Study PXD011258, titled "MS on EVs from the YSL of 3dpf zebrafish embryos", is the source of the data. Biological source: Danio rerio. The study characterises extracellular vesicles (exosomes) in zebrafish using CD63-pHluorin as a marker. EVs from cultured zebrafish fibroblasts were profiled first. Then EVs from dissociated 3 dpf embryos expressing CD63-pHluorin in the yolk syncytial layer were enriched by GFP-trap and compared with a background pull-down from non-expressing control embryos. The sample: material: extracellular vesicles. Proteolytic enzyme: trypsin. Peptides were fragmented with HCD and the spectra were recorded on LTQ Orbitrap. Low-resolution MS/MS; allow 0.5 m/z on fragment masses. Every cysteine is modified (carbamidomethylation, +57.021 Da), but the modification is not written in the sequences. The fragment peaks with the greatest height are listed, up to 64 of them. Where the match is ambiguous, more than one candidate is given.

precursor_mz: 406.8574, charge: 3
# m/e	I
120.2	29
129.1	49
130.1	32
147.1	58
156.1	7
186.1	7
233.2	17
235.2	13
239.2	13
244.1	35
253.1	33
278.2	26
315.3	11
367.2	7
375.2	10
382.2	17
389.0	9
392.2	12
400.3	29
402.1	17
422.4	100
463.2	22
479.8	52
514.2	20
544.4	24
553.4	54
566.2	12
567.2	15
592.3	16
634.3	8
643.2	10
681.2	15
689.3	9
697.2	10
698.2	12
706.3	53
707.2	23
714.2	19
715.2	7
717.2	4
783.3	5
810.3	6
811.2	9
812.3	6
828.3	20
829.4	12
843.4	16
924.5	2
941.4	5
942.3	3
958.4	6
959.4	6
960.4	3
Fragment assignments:
| m/z | ion |
|---|---|
| 147.1 | y1 +K |
| 278.2 | y2 +M |
| 392.2 | y3 +N |
| 463.2 | y4 +A |
| 592.3 | y5 +E |
| 706.3 | y6 +N |
| 843.4 | y7 +H |
| 422.4 | y7^2+ |
| 958.4 | y8 +D |
| 479.8 | y8^2+ |
| 553.4 | y9^2+ +F |
| 941.4 | b8 |
| 129.1 | y1-18 |
| 375.2 | y3-17 |
| 689.3 | y6-17 |
| 544.4 | y9-18^2+ |
| 810.3 | b7-17 |
| 924.5 | b8-17 |
| 233.2 | a2 |
| 120.2 | Imm-F |
| 707.2 | y6 M+1 |
| 942.3 | b8 M+1 |
Best match: IFDHNEANMK [confident, 99%]
PTMs: none
Theoretical neutral mass: 1217.5499 Da
Error: +0.4 ppm
Species: Danio rerio
Measured neutral mass: 1217.550 Da